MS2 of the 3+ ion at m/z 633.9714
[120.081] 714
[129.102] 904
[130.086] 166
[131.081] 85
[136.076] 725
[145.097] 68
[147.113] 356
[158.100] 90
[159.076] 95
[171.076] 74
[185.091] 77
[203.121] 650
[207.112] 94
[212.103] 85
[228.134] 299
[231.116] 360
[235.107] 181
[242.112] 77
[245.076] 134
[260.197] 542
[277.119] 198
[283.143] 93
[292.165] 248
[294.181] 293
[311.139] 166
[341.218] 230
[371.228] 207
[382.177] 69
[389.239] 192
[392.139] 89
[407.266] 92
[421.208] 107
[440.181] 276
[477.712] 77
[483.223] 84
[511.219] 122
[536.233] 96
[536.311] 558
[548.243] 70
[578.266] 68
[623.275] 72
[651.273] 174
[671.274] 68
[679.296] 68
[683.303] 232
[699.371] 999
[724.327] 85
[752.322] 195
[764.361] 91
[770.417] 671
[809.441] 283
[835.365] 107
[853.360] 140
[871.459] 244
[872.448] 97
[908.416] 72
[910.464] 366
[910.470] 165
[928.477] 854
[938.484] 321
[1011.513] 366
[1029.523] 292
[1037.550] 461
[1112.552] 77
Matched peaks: 147.113 -> y1 +K; 260.197 -> y2 +I; 389.239 -> y3 +E; 536.311 -> y4 +F; 699.371 -> y5 +Y; 871.459 -> y7 +TA; 928.477 -> y8 +G; 1029.523 -> y9 +T; 292.165 -> b2 +YK; 421.208 -> b3 +E; 536.233 -> b4 +D; 683.303 -> b5 +F; 129.102 -> y1-H2O; 130.086 -> y1-NH3; 371.228 -> y3-H2O; 910.464 -> y8-H2O; 1011.513 -> y9-H2O; 1112.552 -> y10-H2O; 752.322 -> b6-H2O; 477.712 -> b8-H2O^2; 131.081 -> internal TG-CO; 159.076 -> internal TG; 207.112 -> internal FS-CO; 235.107 -> internal FS; 245.076 -> internal ED; 277.119 -> internal FE; 283.143 -> internal YF-CO; 311.139 -> internal YF; 382.177 -> internal AYF; 440.181 -> internal YFE; 483.223 -> internal TAYF; 511.219 -> internal AYFE; 120.081 -> imm(F); 136.076 -> imm(Y)
First choice: YKEDFSTTGTAYFEIK 99%
Modifications: none | Molecular formula: C88H126N18O29 | Share of listed intensity explained: 65% | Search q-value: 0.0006 | Order not shown by the fragments: Y1-K2, S6-T7, T10-A11

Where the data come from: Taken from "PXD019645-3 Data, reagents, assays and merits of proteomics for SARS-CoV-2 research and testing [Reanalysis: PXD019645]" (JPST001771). The sample: material: cells. The enzyme used for digestion was trypsin. Measured on Orbitrap Fusion Lumos.